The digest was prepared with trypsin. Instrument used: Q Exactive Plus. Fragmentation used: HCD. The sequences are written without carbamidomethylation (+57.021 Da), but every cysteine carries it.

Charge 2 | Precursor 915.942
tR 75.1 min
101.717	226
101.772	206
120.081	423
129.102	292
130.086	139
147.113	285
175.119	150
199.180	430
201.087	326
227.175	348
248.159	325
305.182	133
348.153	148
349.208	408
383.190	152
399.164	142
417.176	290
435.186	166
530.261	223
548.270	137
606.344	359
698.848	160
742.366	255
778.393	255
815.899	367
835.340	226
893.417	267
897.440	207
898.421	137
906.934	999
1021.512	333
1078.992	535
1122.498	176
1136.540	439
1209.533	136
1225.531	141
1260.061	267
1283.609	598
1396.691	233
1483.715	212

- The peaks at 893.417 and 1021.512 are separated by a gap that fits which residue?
  The distance between the peaks is 128.095, which fits the residue mass of lysine (K), 128.095.

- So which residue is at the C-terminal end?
  Residue: lysine (K).

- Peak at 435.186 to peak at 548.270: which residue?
  Observed difference: 113.084. Matching residue: leucine or isoleucine (L/I). Residue mass: 113.084.

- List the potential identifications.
  EAFSLFDKDGDGSITTK - 99%

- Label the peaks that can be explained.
  120.081  immonium F
129.102  y_1-H2O
130.086  y_1-NH3
147.113  y_1
201.087  b_2
248.159  y_2
348.153  b_3
349.208  y_3
417.176  b_4-H2O
435.186  b_4
530.261  b_5-H2O
548.270  b_5
606.344  y_6
698.848  y_13++
742.366  y_14++
778.393  y_8
815.899  y_15++
893.417  y_9
906.934  precursor-H2O++
1021.512  y_10
1136.540  y_11
1225.531  b_11
1283.609  y_12
1396.691  y_13
1483.715  y_14

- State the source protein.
  EF-hand domain-containing protein (Mp_1g00920, A0AAF6AK43), residues 15 to 31.

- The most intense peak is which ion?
  The signal at m/z 906.934 is annotated precursor-H2O++: the whole peptide after loss of water.

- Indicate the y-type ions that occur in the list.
  y1, y2, y3, y6, y8, y9, y10, y11, y12, y13, y14 and y15.